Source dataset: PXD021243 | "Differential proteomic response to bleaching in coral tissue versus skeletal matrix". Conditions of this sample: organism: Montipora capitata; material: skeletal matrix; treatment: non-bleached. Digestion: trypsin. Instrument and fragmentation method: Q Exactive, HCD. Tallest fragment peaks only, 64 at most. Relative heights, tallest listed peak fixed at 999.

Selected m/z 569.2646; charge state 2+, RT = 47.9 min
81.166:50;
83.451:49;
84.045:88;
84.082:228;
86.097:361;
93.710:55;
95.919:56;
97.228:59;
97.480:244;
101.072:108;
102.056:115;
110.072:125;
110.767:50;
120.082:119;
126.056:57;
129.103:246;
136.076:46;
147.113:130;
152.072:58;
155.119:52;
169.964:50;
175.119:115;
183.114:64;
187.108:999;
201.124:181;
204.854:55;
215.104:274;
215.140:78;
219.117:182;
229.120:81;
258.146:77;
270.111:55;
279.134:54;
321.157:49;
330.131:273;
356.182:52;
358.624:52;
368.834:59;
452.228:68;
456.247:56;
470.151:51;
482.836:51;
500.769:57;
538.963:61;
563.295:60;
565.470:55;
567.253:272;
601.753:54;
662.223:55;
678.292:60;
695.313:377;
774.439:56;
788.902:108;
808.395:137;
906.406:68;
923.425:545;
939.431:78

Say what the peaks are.
84.045 (Imm-Q-NH3), 86.097 (Imm-L/I), 101.072 (Imm-Q), 136.076 (Imm-Y), 175.119 (y1), 187.108 (a2), 201.124 (int DL-CO), 215.104 (b2), 229.120 (int DL), 321.157 (y2-NH3), 330.131 (b3), 452.228 (y3), 456.247 (int VDLQ), 567.253 (y4), 678.292 (y5-NH3), 695.313 (y5), 808.395 (y6), 906.406 (y7-NH3), 923.425 (y7)

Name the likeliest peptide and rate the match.
DVDLQDNYR - firm

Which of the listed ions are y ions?
y1, y3, y4, y5, y6 and y7.

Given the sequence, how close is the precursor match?
Using the theoretical m/z of 569.2622, one obtains an error of +4.2 ppm.

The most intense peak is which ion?
The annotation at m/z 187.108 is a2, which stands for the first 2 residues (DV), charge 1+, minus CO.